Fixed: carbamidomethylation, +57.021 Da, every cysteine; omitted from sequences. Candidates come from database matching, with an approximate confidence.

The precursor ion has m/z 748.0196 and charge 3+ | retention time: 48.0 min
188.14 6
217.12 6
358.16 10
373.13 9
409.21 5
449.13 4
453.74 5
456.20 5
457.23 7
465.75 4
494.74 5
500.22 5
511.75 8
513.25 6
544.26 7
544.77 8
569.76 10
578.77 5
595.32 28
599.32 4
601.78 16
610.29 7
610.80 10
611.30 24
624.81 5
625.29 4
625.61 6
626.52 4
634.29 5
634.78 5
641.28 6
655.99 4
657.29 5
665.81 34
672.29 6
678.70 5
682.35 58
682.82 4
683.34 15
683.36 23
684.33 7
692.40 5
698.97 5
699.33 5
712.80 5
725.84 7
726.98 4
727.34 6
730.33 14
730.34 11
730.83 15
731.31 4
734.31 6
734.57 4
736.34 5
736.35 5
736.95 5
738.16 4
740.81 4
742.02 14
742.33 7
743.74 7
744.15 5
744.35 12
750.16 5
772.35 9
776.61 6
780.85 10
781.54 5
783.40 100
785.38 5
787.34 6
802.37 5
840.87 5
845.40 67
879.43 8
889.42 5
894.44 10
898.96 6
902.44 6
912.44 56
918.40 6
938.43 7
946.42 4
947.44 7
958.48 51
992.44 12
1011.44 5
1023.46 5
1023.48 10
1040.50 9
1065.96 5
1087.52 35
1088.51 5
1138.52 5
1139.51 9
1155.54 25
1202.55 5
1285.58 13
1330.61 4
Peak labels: 358.16: int. IED, 511.75: y9-18^2+, 544.26: b10^2+, 569.76: y10-17^2+, 595.32: y5, 601.78: b11^2+, 611.30: b6, 657.29: b12-17^2+, 665.81: b12^2+, 699.33: y12^2+, 730.33: b13^2+, 730.83: b13^2+ iso1, 742.02: precursor-18^3+, 772.35: b14-17^2+, 780.85: b14^2+, 783.40: y7, 845.40: b8, 894.44: y8-18, 912.44: y8, 946.42: b17^2+, 958.48: b9, 1011.44: b18-17^2+, 1023.48: y9-17, 1040.50: y9, 1087.52: b10, 1155.54: y10, 1202.55: b11, 1330.61: b12
Proposed peptide: AGMTHIAYIEDQETSPFFGK [confident, 99%]
Modified residues: none; Precursor error: -1.9 ppm; Matched intensity: 54%; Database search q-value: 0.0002; Protein match: 50S ribosomal protein L3 (NEF87_002719, A0ABY6HSF2); Neutral mass: 2241.037 Da

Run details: The sample material stems from Candidatus Lokiarchaeum ossiferum. Experimental condition: material: formaldehyde-crosslinked cell lysate; treatment: anti-Lokiactin antibody pull-down; extract: immunoprecipitation, on-bead digest. Proteins were proteolysed with trypsin. Which instrument? timsTOF HT.